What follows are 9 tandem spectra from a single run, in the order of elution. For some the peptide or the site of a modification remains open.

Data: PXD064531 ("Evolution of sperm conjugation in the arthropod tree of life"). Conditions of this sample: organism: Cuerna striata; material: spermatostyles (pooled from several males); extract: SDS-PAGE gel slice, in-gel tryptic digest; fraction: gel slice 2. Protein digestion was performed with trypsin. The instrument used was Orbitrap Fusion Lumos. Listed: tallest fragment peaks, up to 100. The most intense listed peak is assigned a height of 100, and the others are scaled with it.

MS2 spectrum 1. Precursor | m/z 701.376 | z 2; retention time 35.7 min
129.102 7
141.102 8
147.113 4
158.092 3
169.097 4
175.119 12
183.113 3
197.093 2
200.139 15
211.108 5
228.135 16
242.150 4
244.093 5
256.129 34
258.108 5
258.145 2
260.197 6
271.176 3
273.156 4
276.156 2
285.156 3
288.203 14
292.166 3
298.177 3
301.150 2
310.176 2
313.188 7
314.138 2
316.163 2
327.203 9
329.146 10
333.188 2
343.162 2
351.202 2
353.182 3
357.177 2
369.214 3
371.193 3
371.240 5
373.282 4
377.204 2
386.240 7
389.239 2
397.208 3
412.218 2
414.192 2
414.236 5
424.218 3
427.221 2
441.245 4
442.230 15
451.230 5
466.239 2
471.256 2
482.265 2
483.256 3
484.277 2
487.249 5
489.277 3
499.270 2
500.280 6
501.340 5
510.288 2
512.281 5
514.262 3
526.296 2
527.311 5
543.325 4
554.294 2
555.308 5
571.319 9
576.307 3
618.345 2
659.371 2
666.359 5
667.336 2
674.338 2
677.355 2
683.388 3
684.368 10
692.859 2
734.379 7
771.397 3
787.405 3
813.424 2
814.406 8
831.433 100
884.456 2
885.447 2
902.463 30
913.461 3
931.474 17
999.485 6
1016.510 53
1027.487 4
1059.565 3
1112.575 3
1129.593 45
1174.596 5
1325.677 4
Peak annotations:
m/z 175.119: y1 +R
m/z 333.188: y3 +TG
m/z 489.277: y5 +GV
m/z 576.307: y6 +S
m/z 677.355: y7 +T
m/z 734.379: y8 +G
m/z 831.433: y9 +P
m/z 902.463: y10 +A
m/z 1016.510: y11 +N
m/z 1129.593: y12 +L
m/z 273.156: b2 +[Carbamidomethyl]-SK
m/z 386.240: b3 +L
m/z 500.280: b4 +N
m/z 571.319: b5 +A
m/z 913.461: b9
m/z 158.092: y1-NH3
m/z 316.163: y3-NH3
m/z 813.424: y9-H2O
m/z 814.406: y9-NH3
m/z 884.456: y10-H2O
m/z 885.447: y10-NH3
m/z 999.485: y11-NH3
m/z 1112.575: y12-NH3
m/z 256.129: b2-NH3
m/z 369.214: b3-NH3
m/z 482.265: b4-H2O
m/z 483.256: b4-NH3
m/z 554.294: b5-NH3
m/z 543.325: a5
m/z 692.859: p-NH3++
m/z 141.102: int. AP-CO
m/z 169.097: int. AP
m/z 200.139: int. LN-CO
m/z 228.135: int. LN
m/z 258.145: int. GVT
m/z 343.162: int. PGTS
Likeliest peptide: [Carbamidomethyl]-SKLNAPGTSGVTGR
Certainty: 0.40
Close rivals: SK[Carbamidomethyl]LNAPGTSGVTGR 0.35; anything else 0.25
The doubt is over which residue is modified.

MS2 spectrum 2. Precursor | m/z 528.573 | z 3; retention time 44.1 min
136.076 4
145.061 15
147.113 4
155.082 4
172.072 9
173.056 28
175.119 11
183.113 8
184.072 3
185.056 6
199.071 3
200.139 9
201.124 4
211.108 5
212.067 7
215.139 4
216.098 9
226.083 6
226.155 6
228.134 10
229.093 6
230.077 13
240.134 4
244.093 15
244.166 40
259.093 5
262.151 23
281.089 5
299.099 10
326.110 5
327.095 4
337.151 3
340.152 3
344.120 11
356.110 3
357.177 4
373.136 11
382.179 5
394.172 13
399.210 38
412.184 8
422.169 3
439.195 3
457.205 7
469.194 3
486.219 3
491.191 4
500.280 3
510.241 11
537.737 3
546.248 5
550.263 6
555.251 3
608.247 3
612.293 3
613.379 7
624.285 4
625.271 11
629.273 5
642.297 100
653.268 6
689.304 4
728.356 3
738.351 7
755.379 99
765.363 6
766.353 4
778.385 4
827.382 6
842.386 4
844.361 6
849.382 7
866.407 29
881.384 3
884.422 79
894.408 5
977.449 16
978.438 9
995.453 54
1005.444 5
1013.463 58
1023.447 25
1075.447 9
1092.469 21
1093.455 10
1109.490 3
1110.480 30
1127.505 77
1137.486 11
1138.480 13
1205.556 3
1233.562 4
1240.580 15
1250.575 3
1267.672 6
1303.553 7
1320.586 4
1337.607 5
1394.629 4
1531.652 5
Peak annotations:
m/z 175.119: y1 +R
m/z 262.151: y2 +S
m/z 399.210: y3 +H
m/z 642.297: y5 +NE
m/z 755.379: y6 +L
m/z 884.422: y7 +E
m/z 1013.463: y8 +E
m/z 1127.505: y9 +N
m/z 173.056: b2 +N[Deamidated]G
m/z 230.077: b3 +G
m/z 344.120: b4 +N
m/z 457.205: b5 +L
m/z 510.241: y4-H2O
m/z 624.285: y5-H2O
m/z 625.271: y5-NH3
m/z 738.351: y6-NH3
m/z 866.407: y7-H2O
m/z 995.453: y8-H2O
m/z 1109.490: y9-H2O
m/z 1110.480: y9-NH3
m/z 555.251: y9-H2O++
m/z 1337.607: y11-NH3
m/z 1394.629: y12-NH3
m/z 212.067: b3-H2O
m/z 326.110: b4-H2O
m/z 327.095: b4-NH3
m/z 439.195: b5-H2O
m/z 653.268: b12-NH3++
m/z 145.061: a2
m/z 172.072: int. GN
m/z 200.139: int. NL-CO
m/z 216.098: int. NE-CO
m/z 226.083: int. NE-H2O
m/z 228.134: int. NL
m/z 229.093: int. GGN
m/z 244.093: int. NE
m/z 259.093: int. EE
m/z 357.177: int. LNE
m/z 373.136: int. NEE
m/z 486.219: int. LNEE
Likeliest peptide: N[Deamidated]GGNLNEELNEHSR
Certainty: 0.98
Share of listed intensity explained: 67%; Bonds covered: 11 of 13

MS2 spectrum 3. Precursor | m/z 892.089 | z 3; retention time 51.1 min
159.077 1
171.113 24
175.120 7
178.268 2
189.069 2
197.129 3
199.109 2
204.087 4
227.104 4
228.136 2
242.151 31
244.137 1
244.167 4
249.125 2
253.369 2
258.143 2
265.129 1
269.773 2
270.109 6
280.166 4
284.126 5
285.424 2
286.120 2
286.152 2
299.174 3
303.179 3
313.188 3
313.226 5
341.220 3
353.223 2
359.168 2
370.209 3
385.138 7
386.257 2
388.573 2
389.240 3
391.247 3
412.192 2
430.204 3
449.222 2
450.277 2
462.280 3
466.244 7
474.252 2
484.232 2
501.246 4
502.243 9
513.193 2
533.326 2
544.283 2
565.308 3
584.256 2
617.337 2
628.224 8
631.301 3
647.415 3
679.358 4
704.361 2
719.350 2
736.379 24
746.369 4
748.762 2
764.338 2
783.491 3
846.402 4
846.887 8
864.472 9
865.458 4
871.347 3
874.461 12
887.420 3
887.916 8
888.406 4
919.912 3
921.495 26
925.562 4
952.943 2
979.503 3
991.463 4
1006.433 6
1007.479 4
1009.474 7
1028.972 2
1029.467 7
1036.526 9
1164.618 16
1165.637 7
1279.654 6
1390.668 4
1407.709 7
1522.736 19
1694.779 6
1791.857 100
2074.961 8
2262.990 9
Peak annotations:
m/z 175.120: y1 +R
m/z 303.179: y2 +Q
m/z 466.244: y3 +Y
m/z 565.308: y4 +V
m/z 679.358: y5 +N
m/z 736.379: y6 +G
m/z 921.495: y7 +K[Carbamidomethyl]
m/z 1036.526: y8 +D
m/z 1164.618: y9 +K
m/z 1279.654: y10 +D
m/z 1407.709: y11 +Q
m/z 704.361: y11++
m/z 1522.736: y12 +D
m/z 1694.779: y14 +GD
m/z 1791.857: y15 +P
m/z 1009.474: y17++ +PE
m/z 2074.961: y18 +G
m/z 2262.990: y20 +GM
m/z 171.113: b2 +AV
m/z 242.151: b3 +A
m/z 341.220: b4 +V
m/z 286.152: y2-NH3
m/z 449.222: y3-NH3
m/z 719.350: y6-NH3
m/z 1390.668: y11-NH3
m/z 887.420: y15-H2O++
m/z 887.916: y15-NH3++
m/z 1028.972: y18-H2O++
m/z 1029.467: y18-NH3++
m/z 313.226: a4
m/z 189.069: int. GM
m/z 199.109: int. PE-CO
m/z 227.104: int. PE
m/z 228.136: int. VAG
m/z 270.109: int. PGD
m/z 284.126: int. GPE
m/z 299.174: int. AVAG
m/z 385.138: int. PGDD
m/z 513.193: int. PGDDQ
m/z 628.224: int. PGDDQD
Likeliest peptide: AVAVAGMGPEPGDDQDKDK[Carbamidomethyl]GNVYQR
Certainty: 0.45
Close rivals: AVAVAGMGPEPGDDQDK[Carbamidomethyl]DKGNVYQR 0.25; anything else 0.30
The doubt is over which residue is modified.

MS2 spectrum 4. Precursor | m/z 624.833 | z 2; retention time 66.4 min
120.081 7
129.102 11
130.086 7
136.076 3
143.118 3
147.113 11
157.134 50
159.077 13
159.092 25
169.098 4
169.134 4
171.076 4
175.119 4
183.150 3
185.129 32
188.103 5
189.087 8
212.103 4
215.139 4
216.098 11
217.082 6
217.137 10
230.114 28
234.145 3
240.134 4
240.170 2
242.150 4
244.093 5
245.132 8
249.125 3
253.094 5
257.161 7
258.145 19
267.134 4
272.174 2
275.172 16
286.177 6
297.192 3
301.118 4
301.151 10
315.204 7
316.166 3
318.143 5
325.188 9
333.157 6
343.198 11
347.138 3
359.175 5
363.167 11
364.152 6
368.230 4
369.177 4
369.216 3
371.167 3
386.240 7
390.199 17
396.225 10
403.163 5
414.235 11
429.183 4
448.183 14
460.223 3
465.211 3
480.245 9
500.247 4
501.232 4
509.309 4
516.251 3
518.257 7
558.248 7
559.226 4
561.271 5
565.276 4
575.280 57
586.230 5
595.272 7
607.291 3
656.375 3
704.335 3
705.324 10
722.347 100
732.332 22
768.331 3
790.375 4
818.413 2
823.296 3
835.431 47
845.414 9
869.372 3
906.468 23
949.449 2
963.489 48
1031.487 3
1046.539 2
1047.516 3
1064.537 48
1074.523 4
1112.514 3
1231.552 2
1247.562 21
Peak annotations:
m/z 147.113: y1 +K
m/z 275.172: y2 +Q
m/z 390.199: y3 +D
m/z 518.257: y4 +Q
m/z 575.280: y5 +G
m/z 722.347: y6 +F
m/z 835.431: y7 +I
m/z 906.468: y8 +A
m/z 963.489: y9 +G
m/z 1064.537: y10 +T
m/z 185.129: b2 +AL
m/z 286.177: b3 +T
m/z 343.198: b4 +G
m/z 414.235: b5 +A
m/z 129.102: y1-H2O
m/z 130.086: y1-NH3
m/z 257.161: y2-H2O
m/z 258.145: y2-NH3
m/z 500.247: y4-H2O
m/z 501.232: y4-NH3
m/z 558.248: y5-NH3
m/z 704.335: y6-H2O
m/z 705.324: y6-NH3
m/z 818.413: y7-NH3
m/z 1047.516: y10-NH3
m/z 325.188: b4-H2O
m/z 396.225: b5-H2O
m/z 509.309: b6-H2O
m/z 656.375: b7-H2O
m/z 157.134: a2
m/z 315.204: a4
m/z 386.240: a5
m/z 159.077: int. TG
m/z 212.103: int. TGA-H2O
m/z 215.139: int. LT
m/z 216.098: int. QD-CO
m/z 230.114: int. TGA
m/z 242.150: int. GAI
m/z 244.093: int. QD
m/z 333.157: int. FGQ
m/z 448.183: int. FGQD
m/z 120.081: Imm-F
Likeliest peptide: ALTGAIFGQDQK
Certainty: 0.99
Share of listed intensity explained: 69%; Bonds covered: 10 of 11

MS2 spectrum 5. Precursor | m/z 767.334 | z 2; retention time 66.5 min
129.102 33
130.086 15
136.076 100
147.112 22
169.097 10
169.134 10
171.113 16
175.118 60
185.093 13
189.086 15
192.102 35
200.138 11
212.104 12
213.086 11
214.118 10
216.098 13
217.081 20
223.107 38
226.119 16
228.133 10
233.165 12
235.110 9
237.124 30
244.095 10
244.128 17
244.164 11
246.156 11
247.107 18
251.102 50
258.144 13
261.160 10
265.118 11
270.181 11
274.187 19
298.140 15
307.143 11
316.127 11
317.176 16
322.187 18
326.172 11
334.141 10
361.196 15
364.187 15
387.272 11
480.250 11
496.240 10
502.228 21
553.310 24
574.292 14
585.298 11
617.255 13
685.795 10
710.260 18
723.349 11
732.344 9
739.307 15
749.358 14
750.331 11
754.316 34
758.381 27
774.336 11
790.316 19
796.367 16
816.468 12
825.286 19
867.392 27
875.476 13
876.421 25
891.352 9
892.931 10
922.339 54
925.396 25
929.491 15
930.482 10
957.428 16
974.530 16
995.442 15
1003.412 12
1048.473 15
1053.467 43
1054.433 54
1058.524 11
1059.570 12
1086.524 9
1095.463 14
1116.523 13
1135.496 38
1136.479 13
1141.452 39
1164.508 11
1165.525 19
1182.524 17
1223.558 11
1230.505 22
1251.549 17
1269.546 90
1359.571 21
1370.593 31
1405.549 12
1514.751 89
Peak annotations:
m/z 147.112: y1 +K
m/z 298.140: y2 +E[Cation:Na]
m/z 502.228: y4 +GF
m/z 617.255: y5 +D
m/z 754.316: y6 +H
m/z 867.392: y7 +L
m/z 1053.467: y8 +W
m/z 1182.524: y9 +E
m/z 1269.546: y10 +S
m/z 1370.593: y11 +T
m/z 685.795: y11++
m/z 265.118: b2 +YT
m/z 129.102: y1-H2O
m/z 130.086: y1-NH3
m/z 1164.508: y9-H2O
m/z 1251.549: y10-H2O
m/z 247.107: b2-H2O
m/z 334.141: b3-H2O
m/z 237.124: a2
m/z 136.076: Imm-Y
Likeliest peptide: YTSEWLHDGFEK and a sodium ion in place of a proton (+21.982 Da), position not fixed by the fragments
Certainty: 0.90

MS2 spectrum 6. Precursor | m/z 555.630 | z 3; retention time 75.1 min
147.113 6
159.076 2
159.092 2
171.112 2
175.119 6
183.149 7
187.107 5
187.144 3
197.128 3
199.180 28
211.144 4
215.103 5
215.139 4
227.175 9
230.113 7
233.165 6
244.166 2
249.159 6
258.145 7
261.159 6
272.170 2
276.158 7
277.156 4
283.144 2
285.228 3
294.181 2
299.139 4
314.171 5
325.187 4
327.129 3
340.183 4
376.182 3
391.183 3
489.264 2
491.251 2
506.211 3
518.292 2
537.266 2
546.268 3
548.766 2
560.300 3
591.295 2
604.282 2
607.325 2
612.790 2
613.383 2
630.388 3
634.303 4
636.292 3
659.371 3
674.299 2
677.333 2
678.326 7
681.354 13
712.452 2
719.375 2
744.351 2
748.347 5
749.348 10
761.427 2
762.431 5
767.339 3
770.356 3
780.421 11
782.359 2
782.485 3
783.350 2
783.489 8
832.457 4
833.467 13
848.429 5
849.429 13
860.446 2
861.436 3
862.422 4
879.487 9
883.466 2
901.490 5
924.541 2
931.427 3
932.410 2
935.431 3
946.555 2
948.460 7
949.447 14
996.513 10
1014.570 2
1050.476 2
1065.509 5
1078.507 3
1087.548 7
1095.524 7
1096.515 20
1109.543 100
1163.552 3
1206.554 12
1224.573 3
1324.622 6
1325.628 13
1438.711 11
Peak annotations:
m/z 147.113: y1 +K
m/z 276.158: y2 +E
m/z 391.183: y3 +D
m/z 506.211: y4 +D
m/z 634.303: y5 +K
m/z 862.422: y7 +LN[Deamidated]
m/z 949.447: y8 +S
m/z 1096.515: y9 +F
m/z 548.766: y9++
m/z 1224.573: y10 +Q
m/z 612.790: y10++
m/z 1325.628: y11 +T
m/z 1438.711: y12 +I
m/z 227.175: b2 +LI
m/z 258.145: y2-H2O
m/z 931.427: y8-H2O
m/z 932.410: y8-NH3
m/z 1078.507: y9-H2O
m/z 1206.554: y10-H2O
m/z 604.282: y10-NH3++
m/z 199.180: a2
Likeliest peptide: LIITQFSLN[Deamidated]KDDEK
Certainty: 0.35
Close rivals: anything else 0.65

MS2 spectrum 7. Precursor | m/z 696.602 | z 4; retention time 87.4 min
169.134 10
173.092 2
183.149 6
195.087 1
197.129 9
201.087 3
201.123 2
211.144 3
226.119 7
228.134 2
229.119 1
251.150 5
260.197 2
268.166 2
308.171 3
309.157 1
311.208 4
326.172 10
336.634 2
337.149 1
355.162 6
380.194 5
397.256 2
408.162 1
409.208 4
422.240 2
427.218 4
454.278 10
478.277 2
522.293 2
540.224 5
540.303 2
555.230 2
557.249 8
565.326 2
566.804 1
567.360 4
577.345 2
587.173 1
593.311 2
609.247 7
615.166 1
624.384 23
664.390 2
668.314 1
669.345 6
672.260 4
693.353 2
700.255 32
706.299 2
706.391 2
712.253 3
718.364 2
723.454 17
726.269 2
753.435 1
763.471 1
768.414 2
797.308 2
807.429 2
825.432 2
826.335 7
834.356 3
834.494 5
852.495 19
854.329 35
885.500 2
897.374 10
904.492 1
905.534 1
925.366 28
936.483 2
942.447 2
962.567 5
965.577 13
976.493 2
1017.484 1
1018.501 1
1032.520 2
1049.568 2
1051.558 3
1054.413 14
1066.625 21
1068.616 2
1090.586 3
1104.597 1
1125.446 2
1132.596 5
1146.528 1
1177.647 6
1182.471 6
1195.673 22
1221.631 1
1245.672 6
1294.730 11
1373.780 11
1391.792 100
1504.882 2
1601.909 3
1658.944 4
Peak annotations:
m/z 260.197: y2 +LK
m/z 397.256: y3 +H
m/z 454.278: y4 +G
m/z 567.360: y5 +I
m/z 624.384: y6 +G
m/z 723.454: y7 +V
m/z 852.495: y8 +E
m/z 965.577: y9 +L
m/z 1066.625: y10 +T
m/z 1195.673: y11 +E
m/z 1294.730: y12 +V
m/z 1391.792: y13 +P
m/z 1504.882: y14 +L
m/z 1658.944: y16 +GP
m/z 251.150: b2 +LH
m/z 380.194: b3 +E
m/z 540.224: b4 +C[Carbamidomethyl]
m/z 700.255: b5 +C[Carbamidomethyl]
m/z 797.308: b6 +P
m/z 854.329: b7 +G
m/z 925.366: b8 +A
m/z 1054.413: b9 +E
m/z 1125.446: b10 +A
m/z 1182.471: b11 +G
m/z 1373.780: y13-H2O
m/z 672.260: a5
m/z 826.335: a7
m/z 897.374: a8
m/z 169.134: int. PV-CO
m/z 173.092: int. AE-CO
m/z 183.149: int. PL-CO
m/z 195.087: int. GH
m/z 197.129: int. PV
m/z 201.087: int. AE
m/z 201.123: int. VE-CO
m/z 211.144: int. PL
m/z 226.119: int. PGA
m/z 228.134: int. GIG
m/z 229.119: int. VE
m/z 268.166: int. GPL
m/z 308.171: int. IGH
m/z 326.172: int. PVE
m/z 355.162: int. PGAE
m/z 427.218: int. PVET
m/z 540.303: int. PVETL
m/z 587.173: int. HEC[Carbamidomethyl]C[Carbamidomethyl]
m/z 669.345: int. PVETLE
Likeliest peptide: LHEC[Carbamidomethyl]C[Carbamidomethyl]PGAEAGPLPVETLEVGIGHLK
Certainty: 0.75
Close rivals: anything else 0.25

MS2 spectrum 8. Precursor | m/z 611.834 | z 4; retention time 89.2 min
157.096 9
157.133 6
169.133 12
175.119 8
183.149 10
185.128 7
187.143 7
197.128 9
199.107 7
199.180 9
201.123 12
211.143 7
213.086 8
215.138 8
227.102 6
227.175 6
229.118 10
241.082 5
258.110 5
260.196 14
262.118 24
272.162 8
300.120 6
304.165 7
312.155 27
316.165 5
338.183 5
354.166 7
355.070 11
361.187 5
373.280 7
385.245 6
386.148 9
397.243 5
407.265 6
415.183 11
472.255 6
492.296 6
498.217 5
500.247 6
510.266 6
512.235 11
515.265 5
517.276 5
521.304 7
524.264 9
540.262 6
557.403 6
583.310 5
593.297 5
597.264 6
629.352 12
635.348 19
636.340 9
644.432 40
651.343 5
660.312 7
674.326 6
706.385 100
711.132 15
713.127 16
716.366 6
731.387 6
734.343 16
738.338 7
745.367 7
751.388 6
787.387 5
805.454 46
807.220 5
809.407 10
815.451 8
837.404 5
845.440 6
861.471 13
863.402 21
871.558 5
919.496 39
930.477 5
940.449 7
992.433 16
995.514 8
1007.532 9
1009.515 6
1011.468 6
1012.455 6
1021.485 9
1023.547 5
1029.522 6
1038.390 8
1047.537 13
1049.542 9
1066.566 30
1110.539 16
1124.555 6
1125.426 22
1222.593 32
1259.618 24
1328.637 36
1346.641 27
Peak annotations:
m/z 260.196: y2 +LK
m/z 373.280: y3 +I
m/z 187.143: y3++
m/z 557.403: y5 +AI
m/z 644.432: y6 +S
m/z 871.558: y8 +NI
m/z 185.128: b2 +AI
m/z 492.296: b5 +VHA
m/z 629.352: b6 +H
m/z 1047.537: b10
m/z 524.264: b10++
m/z 1259.618: b12 +PD
m/z 1346.641: b13 +S
m/z 787.387: b15++ +LN
m/z 1029.522: b10-H2O
m/z 515.265: b10-H2O++
m/z 1328.637: b13-H2O
m/z 157.133: a2
m/z 815.451: p+++
m/z 272.162: int. ISA
m/z 300.120: int. PDS
m/z 385.245: int. ISAI
Likeliest peptide: AIVHAHPGTYPDSLNNISAIILK
Certainty: 0.90
Share of listed intensity explained: 23%; Bonds covered: 11 of 22

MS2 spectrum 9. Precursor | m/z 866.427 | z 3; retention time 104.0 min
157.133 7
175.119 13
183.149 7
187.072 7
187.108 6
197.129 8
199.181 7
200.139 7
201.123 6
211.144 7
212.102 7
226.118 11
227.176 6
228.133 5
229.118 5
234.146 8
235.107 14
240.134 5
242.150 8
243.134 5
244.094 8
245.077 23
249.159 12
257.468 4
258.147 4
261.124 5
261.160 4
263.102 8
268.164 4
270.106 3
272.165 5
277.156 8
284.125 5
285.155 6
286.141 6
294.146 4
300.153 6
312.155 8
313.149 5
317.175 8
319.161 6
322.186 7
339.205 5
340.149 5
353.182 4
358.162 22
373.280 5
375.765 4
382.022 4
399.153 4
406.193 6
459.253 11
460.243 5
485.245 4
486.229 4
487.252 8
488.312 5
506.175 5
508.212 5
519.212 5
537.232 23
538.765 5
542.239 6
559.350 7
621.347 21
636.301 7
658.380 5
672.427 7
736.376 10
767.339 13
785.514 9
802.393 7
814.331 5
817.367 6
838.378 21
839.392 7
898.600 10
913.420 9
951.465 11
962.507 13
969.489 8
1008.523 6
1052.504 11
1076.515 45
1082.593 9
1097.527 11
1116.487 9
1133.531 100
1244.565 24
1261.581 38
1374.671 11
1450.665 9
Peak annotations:
m/z 175.119: y1 +R
m/z 322.186: y2 +F
m/z 621.347: y4 +WL
m/z 736.376: y5 +D
m/z 1076.515: y8 +PNE
m/z 538.765: y8++
m/z 1133.531: y9 +G
m/z 1261.581: y10 +Q
m/z 1374.671: y11 +L
m/z 1116.487: y9-NH3
m/z 1244.565: y10-NH3
m/z 157.133: a2
m/z 340.149: int. EDL-H2O
m/z 358.162: int. EDL
Likeliest peptide: AINDMYREDLLQGPNEDWLFR selected as M+2
Certainty: 0.55
Close rivals: AIN[Deamidated]DMYREDLLQGPNEDWLFR selected as M+1 0.30
The 1 Da shift has two readings: isotope or deamidation.